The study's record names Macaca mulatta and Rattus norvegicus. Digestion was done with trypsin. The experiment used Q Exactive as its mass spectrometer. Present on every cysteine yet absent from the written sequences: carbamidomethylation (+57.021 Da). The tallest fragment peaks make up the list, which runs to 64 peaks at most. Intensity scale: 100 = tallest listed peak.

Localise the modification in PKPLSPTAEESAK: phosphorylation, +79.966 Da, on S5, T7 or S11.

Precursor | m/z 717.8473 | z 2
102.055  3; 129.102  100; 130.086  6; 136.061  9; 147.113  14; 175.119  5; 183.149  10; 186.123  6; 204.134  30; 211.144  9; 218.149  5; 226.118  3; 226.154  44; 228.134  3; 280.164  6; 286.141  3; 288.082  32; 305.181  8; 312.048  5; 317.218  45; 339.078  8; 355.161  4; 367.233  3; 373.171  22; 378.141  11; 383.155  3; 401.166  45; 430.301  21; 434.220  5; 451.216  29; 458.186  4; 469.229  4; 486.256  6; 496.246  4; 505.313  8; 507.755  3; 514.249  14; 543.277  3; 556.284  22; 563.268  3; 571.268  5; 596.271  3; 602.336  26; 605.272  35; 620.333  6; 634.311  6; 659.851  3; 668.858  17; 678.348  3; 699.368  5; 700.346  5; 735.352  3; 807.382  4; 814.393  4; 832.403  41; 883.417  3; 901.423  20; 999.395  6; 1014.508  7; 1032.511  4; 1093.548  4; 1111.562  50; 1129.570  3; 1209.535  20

S5 is the site: PKPLS(+79.97)PTAEESAK. Ion(s) b6 at 700.346, y7 at 735.352 and y8 at 832.403: match for S5, no match for T7. A modification at S5 accounts for y3 at 305.181, y6 at 634.311 and y8 at 832.403, whereas one at S11 does not.

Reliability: 99%
Fragment ions: 147.113 y1; 218.149 y2; 305.181 y3; 434.220 y4; 563.268 y5; 634.311 y6; 735.352 y7; 832.403 y8; 999.395 y9; 1209.535 y11; 605.272 y11++; 226.154 b2; 700.346 b6; 129.102 y1-H2O; 130.086 y1-NH3; 814.393 y8-H2O; 901.423 y9-H3PO4; 451.216 y9-H3PO4++; 1014.508 y10-H3PO4; 507.755 y10-H3PO4++; 1111.562 y11-H3PO4; 556.284 y11-H3PO4++; 596.271 y11-H2O++; 620.333 y12-H3PO4++; 505.313 b5-H3PO4; 668.858 prec-H3PO4++; 183.149 internal PL-CO; 211.144 internal PL; 378.141 internal PLS(+79.97); 102.055 E immonium